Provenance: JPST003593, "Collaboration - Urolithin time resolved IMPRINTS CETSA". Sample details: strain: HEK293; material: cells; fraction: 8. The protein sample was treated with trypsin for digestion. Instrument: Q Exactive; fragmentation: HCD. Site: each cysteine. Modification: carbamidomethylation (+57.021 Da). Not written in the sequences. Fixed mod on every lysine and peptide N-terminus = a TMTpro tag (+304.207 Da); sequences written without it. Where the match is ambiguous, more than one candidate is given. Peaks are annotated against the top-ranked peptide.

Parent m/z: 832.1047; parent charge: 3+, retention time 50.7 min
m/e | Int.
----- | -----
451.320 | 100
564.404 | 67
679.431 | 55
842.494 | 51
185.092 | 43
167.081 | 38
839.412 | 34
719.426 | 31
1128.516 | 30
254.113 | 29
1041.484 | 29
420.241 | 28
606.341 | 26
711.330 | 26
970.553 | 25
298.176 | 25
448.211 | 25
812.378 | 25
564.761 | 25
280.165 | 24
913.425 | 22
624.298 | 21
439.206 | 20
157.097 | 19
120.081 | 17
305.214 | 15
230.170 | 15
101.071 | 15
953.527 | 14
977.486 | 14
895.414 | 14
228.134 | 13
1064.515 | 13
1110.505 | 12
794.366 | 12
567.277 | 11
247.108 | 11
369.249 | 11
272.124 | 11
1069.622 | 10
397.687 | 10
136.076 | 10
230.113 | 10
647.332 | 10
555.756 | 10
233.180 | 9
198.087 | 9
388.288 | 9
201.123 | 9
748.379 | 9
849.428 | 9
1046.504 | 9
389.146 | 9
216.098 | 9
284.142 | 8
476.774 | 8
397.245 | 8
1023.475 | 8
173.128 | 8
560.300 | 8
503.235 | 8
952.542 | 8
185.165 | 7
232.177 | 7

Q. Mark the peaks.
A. y1 (451.32), y2 (564.40), y3 (679.43), y4 (842.49), y5 (970.55), y6 (1069.62), b1 (420.24), b2 (567.28), b3 (624.30), b4 (711.33), b5 (812.38), b6 (913.43), b7 (1041.48), b8 (1128.52), y5-18 (952.54), y5-17 (953.53), y5-18^2+ (476.77), b3-64 (560.30), b4-64 (647.33), b5-64 (748.38), b5-18 (794.37), b6-64 (849.43), b6-18 (895.41), b7-64 (977.49), b7-18 (1023.48), b8-64 (1064.52), b8-18 (1110.51), SP-28 internal (157.10), SP-18 internal (167.08), SL-28 internal (173.13), SP internal (185.09), QS-18 internal (198.09), SL internal (201.12), QS internal (216.10), VQ internal (228.13), TQ internal (230.11), SPS-18 internal (254.11), SPS internal (272.12), PSL-18 internal (280.17), PSL internal (298.18), PSLV internal (397.25), Q immonium (101.07), Y immonium (136.08), intact tag (305.21)

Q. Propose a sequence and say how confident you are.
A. DM(+15.99)GSTTQSPSLVQYDLK (confidence 0.99)

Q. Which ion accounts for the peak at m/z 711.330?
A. The peak at m/z 711.330 is the ion b4, which here means the first 4 residues (DMGS), charge 1+.

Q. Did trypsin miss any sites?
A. No missed sites.

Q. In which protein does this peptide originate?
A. Ubiquitin-associated protein 2-like (UBAP2L, Q14157), residues 391 to 407.

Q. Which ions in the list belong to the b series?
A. b1, b2, b3, b4, b5, b6, b7 and b8.